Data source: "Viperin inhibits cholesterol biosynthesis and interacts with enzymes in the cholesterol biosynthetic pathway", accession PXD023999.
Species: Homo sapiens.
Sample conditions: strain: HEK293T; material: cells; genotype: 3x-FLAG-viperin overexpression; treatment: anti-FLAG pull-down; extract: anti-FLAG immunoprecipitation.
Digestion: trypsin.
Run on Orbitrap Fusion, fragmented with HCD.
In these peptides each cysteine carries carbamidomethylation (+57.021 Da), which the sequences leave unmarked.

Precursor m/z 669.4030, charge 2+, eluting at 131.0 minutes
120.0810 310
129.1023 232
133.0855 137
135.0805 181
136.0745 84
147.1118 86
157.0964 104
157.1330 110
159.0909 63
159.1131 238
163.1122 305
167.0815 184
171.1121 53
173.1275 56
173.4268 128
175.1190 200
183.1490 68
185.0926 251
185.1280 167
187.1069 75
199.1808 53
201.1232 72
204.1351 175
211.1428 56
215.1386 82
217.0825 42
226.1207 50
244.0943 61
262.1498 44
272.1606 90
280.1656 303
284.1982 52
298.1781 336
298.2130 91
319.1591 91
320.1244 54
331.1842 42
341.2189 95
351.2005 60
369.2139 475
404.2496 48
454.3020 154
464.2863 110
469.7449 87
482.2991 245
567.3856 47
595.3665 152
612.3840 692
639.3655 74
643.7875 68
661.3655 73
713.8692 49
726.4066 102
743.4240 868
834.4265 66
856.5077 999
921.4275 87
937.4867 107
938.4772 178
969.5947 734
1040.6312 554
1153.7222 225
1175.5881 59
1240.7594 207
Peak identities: 856.5077: y7 | 743.4240: y6 | 969.5947: y8 | 612.3840: y5 | 1040.6312: y9 | 369.2139: b4 | 298.1781: b3 | 280.1656: b3-H2O | 185.0926: b2 | 482.2991: b5 | 1153.7222: y10 | 1240.7594: y11 | 175.1190: y1 | 167.0815: b2-H2O | 185.1280: internal LA | 454.3020: a5 | 464.2863: b5-H2O | 157.1330: internal LA-CO | 157.0964: a2 | 341.2189: a4 | 298.2130: internal LAL | 272.1606: internal SLA | 201.1232: internal SL | 183.1490: internal PI-CO | 351.2005: b4-H2O | 211.1428: internal PI | 173.1275: internal SL-CO
Leading candidate: PSLALIMPIVQR
Confidence in the match: very high, 99%
PTMs: none
Chemical formula: C61H108N16O15S
Monoisotopic mass: 1336.7901 Da
Precursor mass error: +1.0 ppm
Source protein: Stalled ribosome sensor GCN1 (GCN1, Q92616)
Location: 1611-1622
Species: Homo sapiens